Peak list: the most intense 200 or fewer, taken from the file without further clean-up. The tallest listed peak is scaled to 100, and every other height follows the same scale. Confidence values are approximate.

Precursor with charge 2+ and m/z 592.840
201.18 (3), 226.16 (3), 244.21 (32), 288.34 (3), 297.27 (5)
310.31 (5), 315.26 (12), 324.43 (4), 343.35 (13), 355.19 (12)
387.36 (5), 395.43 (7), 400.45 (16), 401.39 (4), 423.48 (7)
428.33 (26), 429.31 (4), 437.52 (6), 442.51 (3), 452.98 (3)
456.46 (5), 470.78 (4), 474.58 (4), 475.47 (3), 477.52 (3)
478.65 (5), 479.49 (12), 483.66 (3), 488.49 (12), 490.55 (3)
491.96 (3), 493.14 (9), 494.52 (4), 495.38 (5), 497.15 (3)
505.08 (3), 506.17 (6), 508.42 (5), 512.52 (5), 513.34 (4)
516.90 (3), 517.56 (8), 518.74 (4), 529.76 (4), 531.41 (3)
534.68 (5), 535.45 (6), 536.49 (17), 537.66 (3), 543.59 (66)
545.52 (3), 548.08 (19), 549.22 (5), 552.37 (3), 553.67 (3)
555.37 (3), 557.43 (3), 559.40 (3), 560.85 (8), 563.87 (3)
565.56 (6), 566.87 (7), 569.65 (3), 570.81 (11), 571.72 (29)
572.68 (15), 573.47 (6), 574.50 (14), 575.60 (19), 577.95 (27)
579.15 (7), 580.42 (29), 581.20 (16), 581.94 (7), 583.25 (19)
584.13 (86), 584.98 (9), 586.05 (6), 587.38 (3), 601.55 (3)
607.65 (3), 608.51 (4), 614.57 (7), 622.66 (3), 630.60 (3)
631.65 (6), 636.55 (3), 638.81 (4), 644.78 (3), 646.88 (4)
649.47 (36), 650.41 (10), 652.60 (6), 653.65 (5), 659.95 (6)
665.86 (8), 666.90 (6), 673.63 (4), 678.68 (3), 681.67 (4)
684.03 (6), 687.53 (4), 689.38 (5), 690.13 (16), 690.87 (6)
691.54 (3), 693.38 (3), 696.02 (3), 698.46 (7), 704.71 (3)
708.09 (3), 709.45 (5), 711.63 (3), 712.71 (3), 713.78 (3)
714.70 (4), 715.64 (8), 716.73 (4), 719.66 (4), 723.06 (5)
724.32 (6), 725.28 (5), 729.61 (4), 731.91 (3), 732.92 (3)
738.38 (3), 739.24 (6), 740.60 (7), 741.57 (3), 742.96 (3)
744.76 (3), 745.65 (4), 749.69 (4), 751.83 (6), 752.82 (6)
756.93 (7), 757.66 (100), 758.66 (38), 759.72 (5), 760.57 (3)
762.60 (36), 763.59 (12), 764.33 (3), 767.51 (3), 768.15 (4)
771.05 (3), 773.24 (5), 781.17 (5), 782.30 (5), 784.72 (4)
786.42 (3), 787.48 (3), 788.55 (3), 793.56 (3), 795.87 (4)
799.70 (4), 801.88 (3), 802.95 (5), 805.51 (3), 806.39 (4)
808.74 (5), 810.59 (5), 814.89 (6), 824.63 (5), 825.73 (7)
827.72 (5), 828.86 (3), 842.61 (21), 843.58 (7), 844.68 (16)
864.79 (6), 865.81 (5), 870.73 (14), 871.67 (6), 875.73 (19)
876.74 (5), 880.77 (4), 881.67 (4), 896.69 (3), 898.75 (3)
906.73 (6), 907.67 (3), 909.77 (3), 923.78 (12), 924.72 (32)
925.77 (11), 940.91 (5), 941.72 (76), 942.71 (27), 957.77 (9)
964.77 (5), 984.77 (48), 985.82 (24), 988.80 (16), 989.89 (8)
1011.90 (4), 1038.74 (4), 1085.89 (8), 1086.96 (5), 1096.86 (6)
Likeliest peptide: VTNIWDLVPK
Certainty: almost certain, 99%
Modifications: none
Chemical formula: C56H89N13O15
Calculated monoisotopic mass: 1183.6601 Da
Cleavages seen: 9 of 9
Observed mass: 1183.665 Da
Residues whose order the peaks leave open: none
Assigned peaks: y2 (244.21) | b3 (315.26) | y3 (343.35) | a4 (400.45) | b4 (428.33) | b4 iso1 (429.31) | y4 (456.46) | y8²⁺ (493.14) | y9²⁺ (543.59) | p-H2O²⁺ (584.13) | b5 (614.57) | b6 (729.61) | y6 (757.66) | y6 iso1 (758.66) | b7-H2O (824.63) | b7 (842.61) | b7 iso1 (843.58) | y7 (870.73) | y7 iso1 (871.67) | b8-H2O (923.78) | b8-NH3 (924.72) | b8-NH3 iso1 (925.77) | b8 (941.72) | b8 iso1 (942.71) | y8 (984.77) | y8 iso1 (985.82) | b9 (1038.74)

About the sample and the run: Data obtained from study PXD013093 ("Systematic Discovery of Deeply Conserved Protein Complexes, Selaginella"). In terms of species, the sample is from Selaginella moellendorffii. Conditions of this sample: run type: fraction series; material: green tissue; extract: native protein extract, size exclusion chromatography; fraction: SEC fraction 26. The digesting enzyme was trypsin. Data were collected on Orbitrap Fusion Lumos. Fragments were measured at unit resolution, so match them within 0.5 m/z.